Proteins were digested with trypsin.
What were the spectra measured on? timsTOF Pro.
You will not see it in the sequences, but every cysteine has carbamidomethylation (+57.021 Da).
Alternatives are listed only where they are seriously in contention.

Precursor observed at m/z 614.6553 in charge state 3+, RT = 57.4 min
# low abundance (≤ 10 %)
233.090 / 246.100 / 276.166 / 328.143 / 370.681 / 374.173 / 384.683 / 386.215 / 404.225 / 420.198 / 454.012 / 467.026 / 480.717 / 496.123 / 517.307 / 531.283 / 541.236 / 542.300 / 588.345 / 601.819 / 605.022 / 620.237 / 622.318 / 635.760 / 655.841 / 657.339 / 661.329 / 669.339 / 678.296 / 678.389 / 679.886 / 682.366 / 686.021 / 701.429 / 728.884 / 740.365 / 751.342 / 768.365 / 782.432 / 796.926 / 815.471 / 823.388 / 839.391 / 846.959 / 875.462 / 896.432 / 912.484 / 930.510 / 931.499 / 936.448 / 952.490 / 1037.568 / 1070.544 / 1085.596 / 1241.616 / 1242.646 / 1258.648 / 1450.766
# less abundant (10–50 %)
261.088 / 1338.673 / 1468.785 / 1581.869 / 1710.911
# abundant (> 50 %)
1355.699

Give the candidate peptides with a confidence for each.
MELLPGDRDNLAIQTR
Estimated probability: 0.99
Other contenders: none found

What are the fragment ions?
1355.699,y(12)
1581.869,y(14)
1468.785,y(13)
1338.673,y(12)-NH3
261.088,b(2)
1710.911,y(15)
374.173,b(3)
1258.648,y(11)
1450.766,y(13)-H2O
588.345,y(5)
701.429,y(6)
541.236,internal-PGDRD
815.471,y(7)
782.432,y(14)-H2O^2
912.484,y(8)-H2O
276.166,y(2)
404.225,y(3)
386.215,y(3)-H2O
517.307,y(4)
846.959,y(15)-H2O^2
1241.616,y(11)-NH3

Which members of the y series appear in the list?
y2, y3, y4, y5, y6, y7, y11, y12, y13, y14 and y15.